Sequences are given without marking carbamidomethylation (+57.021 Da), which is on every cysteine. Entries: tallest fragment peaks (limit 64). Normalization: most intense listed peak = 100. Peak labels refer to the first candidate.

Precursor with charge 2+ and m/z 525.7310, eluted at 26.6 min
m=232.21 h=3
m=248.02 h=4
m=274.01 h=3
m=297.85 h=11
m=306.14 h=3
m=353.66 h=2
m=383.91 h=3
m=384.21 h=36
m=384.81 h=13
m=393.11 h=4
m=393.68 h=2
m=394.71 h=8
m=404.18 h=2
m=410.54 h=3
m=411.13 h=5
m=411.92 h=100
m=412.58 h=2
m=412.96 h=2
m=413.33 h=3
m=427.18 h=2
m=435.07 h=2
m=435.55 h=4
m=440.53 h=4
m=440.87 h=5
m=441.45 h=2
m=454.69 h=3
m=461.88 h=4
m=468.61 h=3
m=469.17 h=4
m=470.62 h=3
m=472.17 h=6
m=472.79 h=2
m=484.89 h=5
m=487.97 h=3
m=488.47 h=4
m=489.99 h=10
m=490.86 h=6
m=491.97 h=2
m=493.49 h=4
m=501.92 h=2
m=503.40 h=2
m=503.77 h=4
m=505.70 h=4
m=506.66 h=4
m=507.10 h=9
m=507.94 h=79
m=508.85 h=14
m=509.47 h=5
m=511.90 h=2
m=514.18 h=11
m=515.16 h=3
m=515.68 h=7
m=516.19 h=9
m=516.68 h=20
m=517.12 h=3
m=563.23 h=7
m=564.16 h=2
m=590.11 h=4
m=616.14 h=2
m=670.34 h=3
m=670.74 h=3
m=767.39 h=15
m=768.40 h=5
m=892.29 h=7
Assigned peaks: {"306.14": "y2", "435.07": "y3", "563.23": "y4", "892.29": "y7", "274.01": "b3", "616.14": "b6", "516.68": "precursor-H2O 2+", "564.16": "y4 M+1"}
Top hit: ASDDVQEMR (prob. 0.90)
Calculated monoisotopic mass: 1049.4448 Da
Mass error: +2.5 ppm
Explained intensity: 9%
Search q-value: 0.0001
Observed mass: 1049.447 Da
Order not fixed by the main ion series: A1-S2, D4-V5, M8-R9

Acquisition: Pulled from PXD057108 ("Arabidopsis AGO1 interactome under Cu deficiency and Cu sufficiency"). Origin (species): Arabidopsis thaliana. Experimental condition: strain: Col-0; material: seedlings; time: 12 days growth; extract: Strep-Tactin affinity purification of TST-AGO1 complexes. Enzyme: trypsin. Note that the data were acquired on Orbitrap Fusion with CID fragmentation. Fragment masses are of low resolution, good to about 0.5 m/z.